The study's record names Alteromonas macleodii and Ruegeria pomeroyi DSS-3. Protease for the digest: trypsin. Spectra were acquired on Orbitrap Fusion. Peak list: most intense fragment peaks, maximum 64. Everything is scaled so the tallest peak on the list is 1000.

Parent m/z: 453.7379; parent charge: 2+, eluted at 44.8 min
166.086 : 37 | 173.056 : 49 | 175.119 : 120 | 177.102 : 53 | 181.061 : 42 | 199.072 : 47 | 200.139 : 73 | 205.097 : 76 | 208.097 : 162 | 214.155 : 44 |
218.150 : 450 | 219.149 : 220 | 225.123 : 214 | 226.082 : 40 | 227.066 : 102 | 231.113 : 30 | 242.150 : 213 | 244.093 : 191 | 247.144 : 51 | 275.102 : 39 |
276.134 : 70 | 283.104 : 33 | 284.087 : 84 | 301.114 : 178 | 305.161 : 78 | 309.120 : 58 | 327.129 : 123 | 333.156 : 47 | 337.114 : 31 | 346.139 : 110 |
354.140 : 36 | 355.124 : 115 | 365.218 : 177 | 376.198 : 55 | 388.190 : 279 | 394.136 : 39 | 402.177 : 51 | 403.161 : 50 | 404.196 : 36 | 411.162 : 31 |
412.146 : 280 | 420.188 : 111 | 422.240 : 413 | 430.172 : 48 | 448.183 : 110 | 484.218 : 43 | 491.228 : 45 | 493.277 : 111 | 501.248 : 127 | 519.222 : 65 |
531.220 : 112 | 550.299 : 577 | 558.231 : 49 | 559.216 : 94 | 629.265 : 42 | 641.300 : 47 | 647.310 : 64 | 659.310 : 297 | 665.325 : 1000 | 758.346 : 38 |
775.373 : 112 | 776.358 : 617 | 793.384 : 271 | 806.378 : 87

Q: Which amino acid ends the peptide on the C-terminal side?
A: Lysine (K).

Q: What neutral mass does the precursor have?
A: The calculation (m/z − 1.00728) × 2 returns 905.461 Da.

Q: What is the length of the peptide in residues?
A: 9 residues long.

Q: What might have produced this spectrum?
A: IQDGAGFAK - 99%

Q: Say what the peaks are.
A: int DG at 173.056, int GF-CO at 177.102, y2-H2O at 200.139, int GF at 205.097, a2 at 214.155, y2 at 218.150, b2-NH3 at 225.123, b2 at 242.150, int QD at 244.093, y5^2 at 247.144, int AGF at 276.134, int QDG at 301.114, int GAGF at 333.156, y3 at 365.218, y8-H2O^2 at 388.190, y4 at 422.240, y5 at 493.277, y6 at 550.299, y7-H2O at 647.310, y7 at 665.325, y8-H2O at 775.373, y8-NH3 at 776.358, y8 at 793.384

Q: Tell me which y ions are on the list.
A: y2, y3, y4, y5, y6, y7 and y8.